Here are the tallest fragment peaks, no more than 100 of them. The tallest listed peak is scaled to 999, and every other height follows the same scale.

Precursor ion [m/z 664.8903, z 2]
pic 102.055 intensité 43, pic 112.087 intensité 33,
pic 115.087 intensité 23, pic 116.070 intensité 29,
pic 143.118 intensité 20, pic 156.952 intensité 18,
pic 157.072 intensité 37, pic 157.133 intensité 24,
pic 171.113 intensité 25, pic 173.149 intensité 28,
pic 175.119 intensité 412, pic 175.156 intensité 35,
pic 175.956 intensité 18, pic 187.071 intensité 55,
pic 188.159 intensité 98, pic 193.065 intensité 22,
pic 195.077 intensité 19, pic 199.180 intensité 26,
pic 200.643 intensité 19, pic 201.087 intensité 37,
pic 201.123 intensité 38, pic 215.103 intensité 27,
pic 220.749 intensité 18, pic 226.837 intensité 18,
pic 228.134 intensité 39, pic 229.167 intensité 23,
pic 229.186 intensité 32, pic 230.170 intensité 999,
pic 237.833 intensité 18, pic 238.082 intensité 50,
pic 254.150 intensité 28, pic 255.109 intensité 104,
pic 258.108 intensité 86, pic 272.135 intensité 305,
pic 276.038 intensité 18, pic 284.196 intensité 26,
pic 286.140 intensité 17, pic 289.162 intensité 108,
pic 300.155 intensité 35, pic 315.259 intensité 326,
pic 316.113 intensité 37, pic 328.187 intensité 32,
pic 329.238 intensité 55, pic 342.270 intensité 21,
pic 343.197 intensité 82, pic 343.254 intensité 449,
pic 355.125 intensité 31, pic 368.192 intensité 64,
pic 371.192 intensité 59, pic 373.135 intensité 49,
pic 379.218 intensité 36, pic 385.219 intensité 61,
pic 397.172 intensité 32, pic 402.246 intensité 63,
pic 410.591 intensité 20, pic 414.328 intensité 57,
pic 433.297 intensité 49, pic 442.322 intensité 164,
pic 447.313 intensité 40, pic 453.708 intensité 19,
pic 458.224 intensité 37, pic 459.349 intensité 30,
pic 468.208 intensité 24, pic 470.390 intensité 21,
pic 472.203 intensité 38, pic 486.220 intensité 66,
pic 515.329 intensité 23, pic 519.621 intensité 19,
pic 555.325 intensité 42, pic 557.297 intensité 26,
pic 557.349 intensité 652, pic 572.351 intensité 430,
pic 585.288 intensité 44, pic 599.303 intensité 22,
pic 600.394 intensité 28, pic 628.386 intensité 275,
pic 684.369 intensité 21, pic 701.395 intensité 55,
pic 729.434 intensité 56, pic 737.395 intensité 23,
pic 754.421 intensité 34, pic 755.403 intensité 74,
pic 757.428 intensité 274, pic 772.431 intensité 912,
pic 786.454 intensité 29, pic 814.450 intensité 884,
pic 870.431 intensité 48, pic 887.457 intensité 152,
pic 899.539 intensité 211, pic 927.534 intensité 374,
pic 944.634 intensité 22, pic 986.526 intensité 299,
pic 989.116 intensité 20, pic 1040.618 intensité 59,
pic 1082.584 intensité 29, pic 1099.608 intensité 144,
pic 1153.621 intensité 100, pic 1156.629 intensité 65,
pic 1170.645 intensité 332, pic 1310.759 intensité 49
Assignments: {"175.119": "y(1)+", "289.162": "y(2)+", "402.246": "y(3)+", "515.329": "y(4)+", "572.351": "y(5)+", "701.395": "y(6)+", "772.431": "y(7)+", "887.457": "y(8)+", "986.526": "y(9)+", "343.254": "b(1)+", "442.322": "b(2)+", "557.349": "b(3)+", "628.386": "b(4)+", "757.428": "b(5)+", "814.450": "b(6)+", "927.534": "b(7)+", "1040.618": "b(8)+", "272.135": "y(2)-NH3+", "385.219": "y(3)-NH3+", "555.325": "y(5)-NH3+", "684.369": "y(6)-NH3+", "754.421": "y(7)-H2O+", "755.403": "y(7)-NH3+", "870.431": "y(8)-NH3+", "315.259": "a(1)+", "414.328": "a(2)+", "600.394": "a(4)+", "729.434": "a(5)+", "786.454": "a(6)+", "899.539": "a(7)+", "143.118": "int GL-CO", "171.113": "int GL", "187.071": "int DA", "201.087": "int AE", "215.103": "int VD", "228.134": "int IN", "258.108": "int AEG", "284.196": "int GLI", "286.140": "int VDA", "300.155": "int EGL", "316.113": "int DAE", "371.192": "int AEGL", "373.135": "int DAEG", "102.055": "immonium E", "112.087": "immonium R-NH3", "230.170": "tag ion"}
Rank 1: (tmt)-LVDAEGLINR
Conf.: near certain, 99%
Chemical formula: C55[13C]4H102N15[15N]O18
Theoretical neutral mass: 1327.7663 Da
Matched intensity: 78%
Bonds covered: 9 of 9
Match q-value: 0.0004

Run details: Protease used: trypsin. Analysis was carried out on Orbitrap Fusion Lumos.